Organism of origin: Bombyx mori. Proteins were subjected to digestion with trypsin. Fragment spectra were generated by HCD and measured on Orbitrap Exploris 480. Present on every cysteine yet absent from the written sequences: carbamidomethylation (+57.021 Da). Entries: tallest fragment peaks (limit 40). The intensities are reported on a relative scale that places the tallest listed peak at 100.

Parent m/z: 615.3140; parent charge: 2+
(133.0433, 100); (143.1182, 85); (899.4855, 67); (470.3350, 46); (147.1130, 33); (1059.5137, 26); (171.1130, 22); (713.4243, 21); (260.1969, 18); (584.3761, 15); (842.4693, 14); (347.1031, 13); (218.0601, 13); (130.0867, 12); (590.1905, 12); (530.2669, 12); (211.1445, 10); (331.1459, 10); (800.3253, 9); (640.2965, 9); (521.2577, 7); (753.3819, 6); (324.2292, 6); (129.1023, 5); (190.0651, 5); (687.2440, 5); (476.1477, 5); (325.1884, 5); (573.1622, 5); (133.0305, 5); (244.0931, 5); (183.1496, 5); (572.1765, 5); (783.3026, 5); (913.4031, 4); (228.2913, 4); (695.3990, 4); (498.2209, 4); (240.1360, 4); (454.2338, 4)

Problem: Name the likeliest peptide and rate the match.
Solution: GLCGEENPLIK
Posterior probability: 99%
Other contenders: none in contention

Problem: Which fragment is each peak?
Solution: 133.0433 C(cam) immonium; 143.1182 a2+; 899.4855 y8+; 470.3350 y4+; 147.1130 y1+; 1059.5137 y9+; 171.1130 b2+; 713.4243 y6+; 260.1969 y2+; 584.3761 y5+; 842.4693 y7+; 347.1031 int(CGE); 218.0601 int(CG); 130.0867 y1-NH3+; 530.2669 y9++; 211.1445 int(PL); 331.1459 b3+; 521.2577 y9-H2O++; 324.2292 int(PLI); 129.1023 y1-H2O+; 190.0651 int(CG-CO); 476.1477 int(CGEE); 325.1884 int(NPL); 244.0931 int(EN); 183.1496 int(PL-CO); 695.3990 y6-H2O+; 454.2338 int(ENPL)

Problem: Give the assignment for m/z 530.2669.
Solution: The ion observed at m/z 530.2669 is y9++. It represents the last 9 residues (CGEENPLIK), charge 2+.

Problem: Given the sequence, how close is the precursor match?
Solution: The theoretical value, m/z 615.3134, yields a relative error of +1.0 ppm.

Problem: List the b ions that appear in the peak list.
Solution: b2 and b3.

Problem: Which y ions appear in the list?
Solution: y1, y2, y4, y5, y6, y7, y8 and y9.